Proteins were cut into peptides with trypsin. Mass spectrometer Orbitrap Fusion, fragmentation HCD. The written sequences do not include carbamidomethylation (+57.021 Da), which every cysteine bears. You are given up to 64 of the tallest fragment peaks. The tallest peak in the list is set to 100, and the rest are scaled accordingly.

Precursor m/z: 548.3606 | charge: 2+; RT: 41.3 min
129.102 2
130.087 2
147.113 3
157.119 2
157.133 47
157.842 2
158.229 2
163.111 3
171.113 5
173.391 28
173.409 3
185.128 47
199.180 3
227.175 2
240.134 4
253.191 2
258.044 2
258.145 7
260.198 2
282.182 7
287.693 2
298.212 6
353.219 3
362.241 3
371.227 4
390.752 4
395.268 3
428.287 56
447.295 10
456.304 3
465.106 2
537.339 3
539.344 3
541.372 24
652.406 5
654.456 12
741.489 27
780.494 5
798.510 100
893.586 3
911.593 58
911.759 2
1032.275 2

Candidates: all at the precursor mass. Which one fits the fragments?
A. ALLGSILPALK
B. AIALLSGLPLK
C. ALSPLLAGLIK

A; ALLGSILPALK. The counts of b and y ions that match are 11 for A, 5 for B and 5 for C.

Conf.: confident
Identified fragments:
y_8	798.510
y_9	911.593
y_4	428.287
a_2	157.133
b_2	185.128
y_7	741.489
y_5	541.372
y_6	654.456
y_9-H2O^2	447.295
internal LGS	258.145
internal LPA	282.182
b_3	298.212
y_8-H2O	780.494
internal LG	171.113
internal LGS-H2O	240.134
internal LLGS	371.227
y_8-H2O^2	390.752
y_9-H2O	893.586
b_6-H2O	537.339
y_7-H2O^2	362.241
internal LL-CO	199.180
y_9^2	456.304
y_1	147.113
internal ILPA	395.268
y_2	260.198
internal LL	227.175
y_1-H2O	129.102
y_1-NH3	130.087